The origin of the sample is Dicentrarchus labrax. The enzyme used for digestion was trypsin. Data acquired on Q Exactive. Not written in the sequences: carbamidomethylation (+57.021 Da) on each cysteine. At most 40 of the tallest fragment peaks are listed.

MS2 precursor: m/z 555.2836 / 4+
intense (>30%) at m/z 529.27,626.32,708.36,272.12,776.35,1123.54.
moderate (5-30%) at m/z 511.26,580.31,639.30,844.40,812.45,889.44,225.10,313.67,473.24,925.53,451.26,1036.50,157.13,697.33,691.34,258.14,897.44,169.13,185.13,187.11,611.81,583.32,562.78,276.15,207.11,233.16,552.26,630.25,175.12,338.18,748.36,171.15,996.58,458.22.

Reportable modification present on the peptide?
No.

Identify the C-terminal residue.
Lysine, i.e. K.

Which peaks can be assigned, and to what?
- b5, 529.27
- b6, 626.32
- b7-17, 708.36
- internal VGD, 272.12
- y6, 776.35
- y9, 1123.54
- b5-18, 511.26
- y5, 639.30
- y7, 889.44
- internal HS, 225.10
- b6^2, 313.67
- y8, 1036.50
- b19^3, 691.34
- y2-18, 258.14
- b9, 897.44
- internal VS, 187.11
- y10^2, 611.81
- y2, 276.15
- y4, 552.26
- internal IHS, 338.18

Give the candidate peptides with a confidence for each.
GRVTDPVGDVVSFIHSFEEK - 0.99

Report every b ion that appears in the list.
b5, b6, b9 and b19.

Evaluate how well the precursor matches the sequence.
m/z calculated: 555.2839. Resulting error: -0.6 ppm.